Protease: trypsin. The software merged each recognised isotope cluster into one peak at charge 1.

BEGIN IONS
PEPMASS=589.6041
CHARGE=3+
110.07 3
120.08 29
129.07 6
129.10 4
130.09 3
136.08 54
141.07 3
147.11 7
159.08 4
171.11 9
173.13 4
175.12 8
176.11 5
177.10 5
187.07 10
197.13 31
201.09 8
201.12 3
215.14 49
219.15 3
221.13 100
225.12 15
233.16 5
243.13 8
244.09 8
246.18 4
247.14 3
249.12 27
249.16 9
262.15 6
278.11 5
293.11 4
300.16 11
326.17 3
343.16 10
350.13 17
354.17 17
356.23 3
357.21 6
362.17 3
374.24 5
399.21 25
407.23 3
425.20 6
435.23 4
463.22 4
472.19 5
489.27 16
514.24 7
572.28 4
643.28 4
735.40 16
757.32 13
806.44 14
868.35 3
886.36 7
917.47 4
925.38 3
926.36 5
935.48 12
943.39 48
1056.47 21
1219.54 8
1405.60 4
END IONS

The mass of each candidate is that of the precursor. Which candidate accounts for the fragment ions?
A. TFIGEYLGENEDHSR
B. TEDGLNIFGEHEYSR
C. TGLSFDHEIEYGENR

Choice A, TFIGEYLGENEDHSR. Tally of matched b and y ions: 13 for A, 2 for B and 2 for C.

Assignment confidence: 0.99
Peaks accounted for: 221.13 [a2], 136.08 [Imm-Y], 943.39 [y8], 120.08 [Imm-F], 249.12 [b2], 399.21 [y3], 1056.47 [y9], 350.13 [int. GEY], 757.32 [y6], 300.16 [int. IGE], 187.07 [int. GE], 171.11 [int. IG], 1219.54 [y10], 175.12 [y1], 244.09 [int. EN], 886.36 [y7], 514.24 [y4], 262.15 [y2], 926.36 [y8-NH3], 472.19 [y8^2+], 159.08 [int. GE-CO], 643.28 [y5], 1405.60 [y12], 293.11 [int. EY], 868.35 [y7-H2O], 110.07 [Imm-H], 925.38 [y8-H2O]